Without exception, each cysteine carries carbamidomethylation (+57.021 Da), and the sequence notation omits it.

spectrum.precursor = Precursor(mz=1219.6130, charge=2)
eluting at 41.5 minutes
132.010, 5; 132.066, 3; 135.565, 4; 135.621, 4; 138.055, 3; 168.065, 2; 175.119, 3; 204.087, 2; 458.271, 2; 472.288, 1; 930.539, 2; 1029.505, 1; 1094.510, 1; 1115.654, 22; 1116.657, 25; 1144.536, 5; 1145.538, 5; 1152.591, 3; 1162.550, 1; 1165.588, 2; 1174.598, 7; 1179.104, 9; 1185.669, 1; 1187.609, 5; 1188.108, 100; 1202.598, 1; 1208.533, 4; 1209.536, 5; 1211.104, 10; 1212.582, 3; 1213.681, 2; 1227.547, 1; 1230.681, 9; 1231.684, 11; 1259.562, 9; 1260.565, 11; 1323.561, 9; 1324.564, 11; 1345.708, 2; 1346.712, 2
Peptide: M[+15.9949]NLGVGAYRDDN[+0.9840]GKPYVLPSVR (fairly confident)
Modifications: oxidation on M1 and deamidation on N12 | Elemental formula: C106H168N30O34S | Precursor mass error: +2.2 ppm | Backbone bonds with an ion: 6 of 21 | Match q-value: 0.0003 | Protein: Aspartate aminotransferase, mitochondrial (GOT2, P00505) | Neutral mass: 2437.211 Da
Explained peaks: 175.119 = y1, 458.271 = y4, 930.539 = y8, 1115.654 = y10, 1230.681 = y11, 1345.708 = y12, 1208.533 = b11, 1323.561 = b12, 1029.505 = b10-CH4SO, 1144.536 = b11-CH4SO, 1259.562 = b12-CH4SO, 1187.609 = p-CH4SO++, 1211.104 = p-NH3++, 1116.657 = y10 M+1, 1145.538 = b11-CH4SO M+1, 1209.536 = b11 M+1, 1231.684 = y11 M+1, 1260.565 = b12-CH4SO M+1, 1324.564 = b12 M+1, 1346.712 = y12 M+1

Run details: The analysed material came from Homo sapiens. The sample: material: right atrium biopsy; clinical group: mitral valve regurgitation; fraction: 3. The enzyme used for digestion was trypsin. Setup: Q Exactive, HCD.